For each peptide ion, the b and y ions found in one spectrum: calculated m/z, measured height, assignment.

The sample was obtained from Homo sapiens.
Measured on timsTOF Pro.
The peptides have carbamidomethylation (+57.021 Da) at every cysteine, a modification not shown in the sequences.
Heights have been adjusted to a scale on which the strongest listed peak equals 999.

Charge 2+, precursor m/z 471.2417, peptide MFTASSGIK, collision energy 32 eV
> 317.218 654 "y3"
> 404.250 725 "y4"
> 491.282 547 "y5"
> 562.320 868 "y6"
> 663.367 963 "y7"
> 810.436 999 "y8"

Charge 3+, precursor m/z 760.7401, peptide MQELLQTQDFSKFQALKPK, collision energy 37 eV
> 244.166 876 "y2"
> 389.149 550 "b3"
> 485.345 463 "y4"
> 502.233 659 "b4"
> 654.869 224 "y11^2"
> 684.440 688 "y6"
> 718.898 767 "y12^2"
> 769.422 695 "y13^2"
> 831.509 405 "y7"
> 833.452 514 "y14^2"
> 889.994 999 "y15^2"
> 898.438 427 "b15^2"
> 946.536 818 "y16^2"
> 1011.057 572 "y17^2"
> 1046.636 145 "y9"
> 1067.554 478 "b18^2"
> 1075.086 652 "y18^2"
> 1193.704 72 "y10"
> 1436.790 130 "y12"

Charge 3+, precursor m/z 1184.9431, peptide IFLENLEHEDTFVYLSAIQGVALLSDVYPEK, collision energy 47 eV
> 373.208 884 "y3"
> 635.340 684 "y5"
> 671.320 230 "b11^2"
> 730.413 415 "b6"
> 744.854 899 "b12^2"
> 750.367 361 "y6"
> 766.422 722 "y14^2"
> 794.388 438 "b13^2"
> 837.399 430 "y7"
> 932.462 638 "b15^2"
> 950.483 423 "y8"
> 975.978 999 "b16^2"
> 996.515 154 "b8"
> 1063.567 653 "y9"
> 1134.604 630 "y10"
> 1233.672 269 "y11"

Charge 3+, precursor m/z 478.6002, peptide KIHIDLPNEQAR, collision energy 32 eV
> 246.156 999 "y2"
> 379.245 578 "b3"
> 492.329 400 "b4"
> 503.257 614 "y4"
> 607.356 535 "b5"
> 617.300 500 "y5"
> 714.353 913 "y6"

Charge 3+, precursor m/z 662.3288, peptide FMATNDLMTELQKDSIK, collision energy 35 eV
> 279.116 850 "b2"
> 347.229 669 "y3"
> 350.153 719 "b3"
> 451.201 388 "b4"
> 462.256 991 "y4"
> 531.295 809 "y9^2"
> 653.358 900 "y11^2"
> 710.871 652 "y12^2"
> 718.409 677 "y6"
> 767.893 603 "y13^2"
> 818.417 875 "y14^2"
> 831.493 396 "y7"
> 853.935 710 "y15^2"
> 919.455 999 "y16^2"
> 919.937 487 "b16^2"
> 960.536 503 "y8"
> 1061.584 842 "y9"
> 1192.624 503 "y10"
> 1305.708 371 "y11"

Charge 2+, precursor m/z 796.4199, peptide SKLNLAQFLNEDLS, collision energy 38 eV
> 216.134 258 "b2"
> 219.134 310 "y2"
> 334.161 464 "y3"
> 443.261 733 "b4"
> 463.203 228 "y4"
> 556.345 655 "b5"
> 577.246 385 "y5"
> 627.382 288 "b6"
> 690.330 232 "y6"
> 755.441 591 "b7"
> 837.399 142 "y7"
> 902.509 999 "b8"
> 965.457 404 "y8"
> 1015.594 411 "b9"
> 1036.495 82 "y9"
> 1129.636 258 "b10"
> 1149.579 176 "y10"
> 1258.679 228 "b11"
> 1373.706 299 "b12"

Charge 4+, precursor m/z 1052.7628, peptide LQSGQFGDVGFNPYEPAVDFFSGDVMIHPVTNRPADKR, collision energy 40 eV
> 329.182 999 "b3"
> 577.325 777 "y10^2"
> 661.330 94 "b6"
> 833.379 555 "b8"
> 932.447 837 "b9"
> 1094.060 854 "y19^2"
> 1136.537 273 "b11"
> 1151.573 555 "y20^2"
> 1250.580 470 "b12"
> 1285.153 598 "y23^2"
> 1639.739 179 "b15"

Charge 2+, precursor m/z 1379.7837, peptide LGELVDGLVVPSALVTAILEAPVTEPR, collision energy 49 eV
> 502.262 779 "y4"
> 512.308 460 "b5"
> 627.335 380 "b6"
> 698.383 609 "y6"
> 769.420 559 "y7"
> 896.509 420 "b9"
> 995.577 290 "b10"
> 1011.547 999 "y9"

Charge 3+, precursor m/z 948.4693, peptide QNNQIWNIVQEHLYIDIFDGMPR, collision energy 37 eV
> 460.234 180 "y4"
> 485.210 258 "b4"
> 598.294 796 "b5"
> 722.329 351 "y6"
> 738.869 476 "y12^2"
> 752.868 367 "b12^2"
> 809.410 812 "b13^2"
> 835.413 414 "y7"
> 867.419 562 "y14^2"
> 890.942 460 "b14^2"
> 916.954 788 "y15^2"
> 947.484 999 "b15^2"
> 950.440 554 "y8"
> 973.496 741 "y16^2"
> 1004.997 453 "b16^2"
> 1011.501 765 "b8"
> 1030.517 429 "y17^2"
> 1063.524 351 "y9"
> 1110.569 531 "b9"
> 1123.557 718 "y18^2"
> 1180.099 273 "y19^2"
> 1226.587 180 "y10"
> 1301.150 765 "y21^2"

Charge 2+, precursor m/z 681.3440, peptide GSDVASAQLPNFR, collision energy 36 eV
> 260.088 999 "b3"
> 359.156 223 "b4"
> 430.193 521 "b5"
> 436.230 335 "y3"
> 533.283 515 "y4"
> 588.262 410 "b7"
> 646.367 490 "y5"
> 774.426 403 "y6"
> 829.405 174 "b9"
> 845.463 341 "y7"
> 932.495 285 "y8"
> 1003.532 670 "y9"
> 1102.600 397 "y10"

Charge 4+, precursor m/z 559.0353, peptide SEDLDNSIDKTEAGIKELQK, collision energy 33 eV
> 388.255 389 "y3"
> 443.771 934 "y8^2"
> 622.864 231 "y11^2"
> 645.393 462 "y5"
> 680.378 999 "y12^2"
> 736.920 796 "y13^2"
> 780.436 389 "y14^2"
> 815.499 537 "y7"
> 837.457 916 "y15^2"
> 886.536 92 "y8"
> 894.971 814 "y16^2"
> 1116.626 259 "y10"

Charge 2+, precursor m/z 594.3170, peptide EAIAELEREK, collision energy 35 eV
> 276.155 57 "y2"
> 314.171 582 "b3"
> 432.257 828 "y3"
> 561.299 430 "y4"
> 674.383 999 "y5"
> 803.426 898 "y6"
> 874.463 550 "y7"
> 987.547 506 "y8"

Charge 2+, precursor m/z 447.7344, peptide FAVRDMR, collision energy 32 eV
> 306.159 486 "y2"
> 421.186 186 "y3"
> 474.282 168 "b4"
> 577.287 822 "y4"
> 589.309 999 "b5"
> 676.356 769 "y5"
> 720.350 362 "b6"